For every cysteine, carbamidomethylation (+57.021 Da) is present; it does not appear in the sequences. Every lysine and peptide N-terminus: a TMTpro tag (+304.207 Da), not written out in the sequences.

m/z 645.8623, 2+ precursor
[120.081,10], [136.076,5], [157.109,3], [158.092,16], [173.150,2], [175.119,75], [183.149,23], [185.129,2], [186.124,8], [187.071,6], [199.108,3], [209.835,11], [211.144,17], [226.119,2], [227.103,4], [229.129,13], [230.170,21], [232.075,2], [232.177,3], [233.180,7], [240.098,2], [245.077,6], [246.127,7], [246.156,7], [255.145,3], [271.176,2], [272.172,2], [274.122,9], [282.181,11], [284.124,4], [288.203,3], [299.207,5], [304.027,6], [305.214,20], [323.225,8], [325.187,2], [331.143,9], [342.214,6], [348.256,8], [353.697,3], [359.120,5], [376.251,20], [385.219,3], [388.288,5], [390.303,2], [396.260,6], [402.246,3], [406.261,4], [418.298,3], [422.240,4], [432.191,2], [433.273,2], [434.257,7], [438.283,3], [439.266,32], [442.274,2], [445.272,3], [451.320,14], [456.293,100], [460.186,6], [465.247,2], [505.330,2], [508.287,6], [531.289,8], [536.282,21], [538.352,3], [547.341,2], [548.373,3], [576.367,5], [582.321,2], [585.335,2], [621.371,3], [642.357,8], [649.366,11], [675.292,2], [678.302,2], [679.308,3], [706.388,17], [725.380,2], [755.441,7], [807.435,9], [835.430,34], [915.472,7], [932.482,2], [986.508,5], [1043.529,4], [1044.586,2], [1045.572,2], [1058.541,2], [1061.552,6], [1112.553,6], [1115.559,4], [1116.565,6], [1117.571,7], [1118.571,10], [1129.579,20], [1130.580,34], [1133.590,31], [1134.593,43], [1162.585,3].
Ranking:
- ACLGEPLAR (confident)
Modifications: only the fixed ones; Chemical formula: C49[13C]7H96N14[15N]2O16S; Error: +1.1 ppm; Bond coverage: 8 of 8; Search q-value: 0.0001; Neutral mass: 1289.710 Da
Peak annotations: 157.109 (y1-H2O), 158.092 (y1-NH3), 175.119 (y1), 183.149 (internal-PL-CO), 185.129 (internal-LA), 187.071 (internal-GE), 199.108 (internal-EP-CO), 211.144 (internal-PL), 227.103 (internal-EP), 229.129 (y2-NH3), 246.127 (internal-CL-CO), 246.156 (y2), 274.122 (internal-CL), 282.181 (internal-PLA), 284.124 (internal-GEP), 305.214 (cleaved tag), 331.143 (internal-CLG), 342.214 (y3-NH3), 348.256 (a1), 376.251 (b1), 438.283 (y4-H2O), 439.266 (y4-NH3), 456.293 (y4), 460.186 (internal-CLGE), 508.287 (a2), 536.282 (b2), 585.335 (y5), 621.371 (a3), 642.357 (y6), 649.366 (b3), 706.388 (b4), 755.441 (y7), 807.435 (a5), 835.430 (b5), 915.472 (y8), 932.482 (b6), 1045.572 (b7)

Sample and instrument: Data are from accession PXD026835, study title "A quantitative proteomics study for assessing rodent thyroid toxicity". The sample material stems from Rattus norvegicus. Sample details: strain: Wistar (RjHan:WI), male; material: liver; fraction: 2. Proteolysis: trypsin. Data were collected with HCD fragmentation on Q Exactive HF.